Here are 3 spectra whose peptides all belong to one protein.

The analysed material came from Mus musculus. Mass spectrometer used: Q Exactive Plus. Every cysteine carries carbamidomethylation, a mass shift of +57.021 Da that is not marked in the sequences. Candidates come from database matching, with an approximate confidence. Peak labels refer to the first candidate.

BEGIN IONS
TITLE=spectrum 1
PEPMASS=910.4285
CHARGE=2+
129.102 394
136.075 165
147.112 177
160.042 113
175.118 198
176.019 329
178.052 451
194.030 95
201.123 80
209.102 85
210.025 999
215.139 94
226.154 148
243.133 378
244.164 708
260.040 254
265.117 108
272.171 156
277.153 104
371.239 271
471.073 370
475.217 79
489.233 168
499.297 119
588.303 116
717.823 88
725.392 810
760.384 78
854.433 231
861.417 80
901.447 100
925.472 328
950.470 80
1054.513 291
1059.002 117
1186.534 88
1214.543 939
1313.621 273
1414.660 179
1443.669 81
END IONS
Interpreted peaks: 136.075 -> Imm-Y, 175.118 -> y1, 201.123 -> internal TV, 215.139 -> a2, 243.133 -> b2, 265.117 -> internal YT, 371.239 -> y3, 489.233 -> b4-H2O, 499.297 -> y4, 588.303 -> b5-H2O, 725.392 -> y6, 854.433 -> y7, 925.472 -> y8, 1054.513 -> y9, 1214.543 -> y10, 1313.621 -> y11, 1414.660 -> y12
Hits: {"LEYTVCEAEPEQPVR": "high"}

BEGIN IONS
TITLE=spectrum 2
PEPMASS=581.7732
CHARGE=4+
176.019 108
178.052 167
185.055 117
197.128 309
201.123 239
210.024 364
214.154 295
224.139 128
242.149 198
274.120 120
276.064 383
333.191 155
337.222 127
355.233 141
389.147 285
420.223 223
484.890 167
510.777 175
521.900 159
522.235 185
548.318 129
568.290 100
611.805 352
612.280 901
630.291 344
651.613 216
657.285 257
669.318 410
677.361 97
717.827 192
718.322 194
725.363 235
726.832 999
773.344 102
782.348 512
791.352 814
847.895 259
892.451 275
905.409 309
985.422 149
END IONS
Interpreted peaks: 214.154 -> a2, 224.139 -> b2-H2O, 242.149 -> b2, 274.120 -> internal IC, 276.064 -> internal CD, 333.191 -> y2, 337.222 -> b3-H2O, 355.233 -> b3, 389.147 -> internal ICD, 420.223 -> y3, 484.890 -> y12+++, 510.777 -> y8++, 548.318 -> y4, 568.290 -> y9++, 611.805 -> y10++, 612.280 -> b5-H2O, 630.291 -> b5, 657.285 -> y16+++, 669.318 -> y11++, 677.361 -> y5, 717.827 -> y12-H2O++, 718.322 -> y12-NH3++, 725.363 -> b6-H2O, 726.832 -> y12++, 782.348 -> y13-H2O++, 791.352 -> y13++, 847.895 -> y14++, 892.451 -> y7, 905.409 -> y15++, 985.422 -> y16++
Hits: {"QLICDLEDDSDKSQEKSWK": "high"}

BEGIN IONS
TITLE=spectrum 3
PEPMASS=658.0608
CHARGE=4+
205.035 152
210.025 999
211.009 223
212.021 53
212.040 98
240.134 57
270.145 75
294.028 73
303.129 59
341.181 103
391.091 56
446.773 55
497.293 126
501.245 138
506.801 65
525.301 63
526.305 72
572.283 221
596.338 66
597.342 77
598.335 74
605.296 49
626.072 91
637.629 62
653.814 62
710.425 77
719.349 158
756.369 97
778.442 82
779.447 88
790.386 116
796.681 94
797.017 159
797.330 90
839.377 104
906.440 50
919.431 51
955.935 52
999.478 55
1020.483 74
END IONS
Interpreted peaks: 341.181 -> internal DKP, 391.091 -> internal DDC, 501.245 -> y3, 572.283 -> y4, 637.629 -> b16+++, 719.349 -> y5, 756.369 -> y12++, 790.386 -> y6, 796.681 -> y19+++, 797.017 -> y19+++ isotope, 839.377 -> y20+++, 906.440 -> y15++, 919.431 -> y7, 955.935 -> b16++, 999.478 -> y16++, 1020.483 -> y8
Hits: {"LKDDCWGDKPHKETEAFAYYR": "high"}

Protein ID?
MAX gene-associated protein (Mga, A2AWL7).